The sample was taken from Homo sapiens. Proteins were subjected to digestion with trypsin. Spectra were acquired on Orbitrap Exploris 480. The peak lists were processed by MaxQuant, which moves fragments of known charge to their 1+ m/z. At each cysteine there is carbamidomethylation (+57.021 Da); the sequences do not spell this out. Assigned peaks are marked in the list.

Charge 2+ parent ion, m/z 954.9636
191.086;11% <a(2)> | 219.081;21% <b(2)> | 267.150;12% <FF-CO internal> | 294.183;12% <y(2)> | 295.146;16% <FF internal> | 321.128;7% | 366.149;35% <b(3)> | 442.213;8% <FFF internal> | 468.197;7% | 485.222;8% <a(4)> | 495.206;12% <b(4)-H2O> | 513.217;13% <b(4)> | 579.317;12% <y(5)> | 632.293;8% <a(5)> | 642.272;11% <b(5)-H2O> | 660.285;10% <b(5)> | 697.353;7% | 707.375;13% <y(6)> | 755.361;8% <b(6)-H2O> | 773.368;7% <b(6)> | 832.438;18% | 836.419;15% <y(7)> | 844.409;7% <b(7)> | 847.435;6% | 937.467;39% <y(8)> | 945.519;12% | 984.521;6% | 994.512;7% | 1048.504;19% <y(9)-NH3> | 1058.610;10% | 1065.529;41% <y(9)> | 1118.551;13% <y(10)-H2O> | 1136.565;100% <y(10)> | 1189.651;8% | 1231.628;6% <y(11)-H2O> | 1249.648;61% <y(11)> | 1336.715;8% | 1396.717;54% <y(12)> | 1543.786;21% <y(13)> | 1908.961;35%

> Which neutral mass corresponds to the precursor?
Taking the proton mass 1.00728 off the m/z and then multiplying by 2 gives 1907.913 Da.

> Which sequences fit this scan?
SMFFFLAQTEQGDIFK
P(correct): 0.99

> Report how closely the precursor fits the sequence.
Calculation gives m/z 954.9637, hence an error of -0.1 ppm.

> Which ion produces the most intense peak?
The ion y(10) accounts for m/z 1136.565: the last 10 residues (AQTEQGDIFK), charge 1+.

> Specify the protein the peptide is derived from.
Splicing factor 3B subunit 3 (SF3B3, Q15393), residues 297 to 312.